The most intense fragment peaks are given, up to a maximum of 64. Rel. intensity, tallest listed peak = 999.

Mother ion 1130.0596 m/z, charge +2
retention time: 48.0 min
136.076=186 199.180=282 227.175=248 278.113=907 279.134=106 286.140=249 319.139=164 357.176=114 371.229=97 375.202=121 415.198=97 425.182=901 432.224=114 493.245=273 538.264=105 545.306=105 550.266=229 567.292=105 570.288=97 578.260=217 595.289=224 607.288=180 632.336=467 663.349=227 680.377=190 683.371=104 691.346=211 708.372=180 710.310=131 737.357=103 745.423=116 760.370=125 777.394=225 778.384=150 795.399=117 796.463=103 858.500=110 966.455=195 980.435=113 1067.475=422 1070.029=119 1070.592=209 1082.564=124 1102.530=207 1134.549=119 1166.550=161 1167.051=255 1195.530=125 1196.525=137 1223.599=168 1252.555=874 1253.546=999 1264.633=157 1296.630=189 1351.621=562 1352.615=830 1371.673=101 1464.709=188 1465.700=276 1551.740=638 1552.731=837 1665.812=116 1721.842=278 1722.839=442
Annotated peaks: 737.357: y7, 980.435: y9 +NE, 1067.475: y10 +S, 1195.530: y11 +Q, 1252.555: y12 +G, 1351.621: y13 +V, 1464.709: y14 +I, 1551.740: y15 +S, 1721.842: y17 +GI, 278.113: b2 +YN, 425.182: b3 +F, 538.264: b4 +L, 595.289: b5 +G, 708.372: b6 +I, 795.399: b7 +S, 578.260: b5-NH3, 691.346: b6-NH3, 777.394: b7-H2O, 778.384: b7-NH3, 567.292: a5, 680.377: a6, 371.229: internal-LGIS, 375.202: internal-NFL, 432.224: internal-NFLG, 136.076: Imm-Y, 1196.525: y11 iso1, 1352.615: y13 iso1, 1552.731: y15 iso1, 1722.839: y17 iso1
Likeliest peptide: YNFLGISIVGQSNERGDGGIY - confident
Chemical formula: C100H151N27O33
Calculated mass: 2258.0968 Da
Bonds covered: 12 of 20
Measured neutral mass: 2258.105 Da
Specificity: one end was not made by the enzyme
Residues the ladder does not order: Y1-N2, N13-E14, R15-Y21

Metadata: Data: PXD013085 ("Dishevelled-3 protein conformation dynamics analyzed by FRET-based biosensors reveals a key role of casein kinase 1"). The analysed material came from Homo sapiens. Sample details: strain: HEK293; material: immunoprecipitated FLAG-DVL3 gel band from cells; genotype: FLAG-DVL3 overexpression; extract: in-gel trypsin/chymotrypsin digest, unenriched; method: nanoLC-MS/MS DDA HCD, 65 min gradient. Proteins were cut into peptides with trypsin. The fragments were produced by HCD.